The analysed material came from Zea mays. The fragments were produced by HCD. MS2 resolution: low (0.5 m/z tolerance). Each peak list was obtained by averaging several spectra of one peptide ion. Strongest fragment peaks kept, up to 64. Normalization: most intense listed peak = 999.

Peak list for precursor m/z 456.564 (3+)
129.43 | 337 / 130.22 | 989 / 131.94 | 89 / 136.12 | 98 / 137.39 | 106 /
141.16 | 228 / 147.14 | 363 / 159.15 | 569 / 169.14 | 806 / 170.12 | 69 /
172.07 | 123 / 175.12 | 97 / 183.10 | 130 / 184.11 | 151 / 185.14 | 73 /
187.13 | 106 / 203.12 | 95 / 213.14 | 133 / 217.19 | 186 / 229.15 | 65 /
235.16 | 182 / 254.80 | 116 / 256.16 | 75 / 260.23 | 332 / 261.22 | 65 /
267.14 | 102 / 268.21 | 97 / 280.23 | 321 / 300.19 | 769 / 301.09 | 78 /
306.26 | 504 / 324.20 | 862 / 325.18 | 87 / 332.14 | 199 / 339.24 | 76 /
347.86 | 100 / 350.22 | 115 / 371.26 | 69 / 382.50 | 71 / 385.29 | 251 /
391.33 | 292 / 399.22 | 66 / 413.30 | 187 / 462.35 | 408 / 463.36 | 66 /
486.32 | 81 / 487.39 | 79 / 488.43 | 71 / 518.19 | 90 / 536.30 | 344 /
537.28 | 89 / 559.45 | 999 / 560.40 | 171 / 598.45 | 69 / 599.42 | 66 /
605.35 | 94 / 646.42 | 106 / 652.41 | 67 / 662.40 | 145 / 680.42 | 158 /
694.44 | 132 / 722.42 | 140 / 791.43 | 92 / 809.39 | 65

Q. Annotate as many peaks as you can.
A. 147.14 -> y1 +K, 260.23 -> y2 +I, 391.33 -> y3 +M, 462.35 -> y4 +A, 559.45 -> y5 +P, 280.23 -> y5²⁺, 646.42 -> y6 +S, 187.13 -> b2 +SV, 324.20 -> b3 +H, 536.30 -> b5 +PD, 722.42 -> b6 +W, 809.39 -> b7 +S, 169.14 -> b2-H2O, 306.26 -> b3-H2O, 791.43 -> b7-H2O, 159.15 -> immonium W, 463.36 -> y4 iso1, 537.28 -> b5 iso1, 560.40 -> y5 iso1

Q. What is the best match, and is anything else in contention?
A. SVHPDWSPAMIK (very strong)

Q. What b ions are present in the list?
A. b2, b3, b5, b6 and b7.

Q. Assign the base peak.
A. The ion y5 gives the peak at m/z 559.45; it corresponds to the last 5 residues (PAMIK), charge 1+.

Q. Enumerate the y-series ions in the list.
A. y1, y2, y3, y4, y5 and y6.